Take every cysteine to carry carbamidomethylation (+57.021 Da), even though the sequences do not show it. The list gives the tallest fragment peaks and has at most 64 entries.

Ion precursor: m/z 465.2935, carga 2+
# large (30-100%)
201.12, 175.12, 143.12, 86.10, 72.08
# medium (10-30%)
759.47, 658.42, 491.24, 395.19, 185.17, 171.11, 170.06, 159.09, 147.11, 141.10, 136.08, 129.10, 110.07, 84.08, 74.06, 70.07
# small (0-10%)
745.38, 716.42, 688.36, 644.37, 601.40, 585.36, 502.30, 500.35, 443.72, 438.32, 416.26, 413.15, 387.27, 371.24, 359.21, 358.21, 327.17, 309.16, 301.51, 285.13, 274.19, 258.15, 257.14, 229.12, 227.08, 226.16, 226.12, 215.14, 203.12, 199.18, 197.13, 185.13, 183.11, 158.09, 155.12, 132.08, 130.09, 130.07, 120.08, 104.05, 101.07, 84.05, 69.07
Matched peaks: Imm-L/I 86.10, a(2) 143.12, internal VT 201.12, Imm-V 72.08, y(1) 175.12, y(7) 759.47, b(2) 171.11, y(6) 658.42, Imm-T 74.06, y(3) 387.27, internal VT-H2O 183.11, internal VTG 258.15, y(4) 500.35, y(5) 601.40, internal TL-H2O 197.13, y(1)-NH3 158.09, y(2) 274.19, y(7)-H2O++ 371.24, internal TL 215.14
Putative peptide: AVTGTLLVR (high, 99%)
Modifications: none | Precursor mass error: +2.0 ppm | Explained intensity: 55% | Bond coverage: 7 of 8 | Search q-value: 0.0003 | From protein: Argininosuccinate synthase (argG, A0ABY6IEV7) | Protein's organism: Streptomyces peucetius | Neutral mass: 928.572 Da

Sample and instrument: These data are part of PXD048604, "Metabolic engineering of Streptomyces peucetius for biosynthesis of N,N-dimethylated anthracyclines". The sample was prepared from Streptomyces peucetius subsp. caesius. Enzyme: trypsin. Precursors were fragmented using HCD; instrument: Q Exactive HF.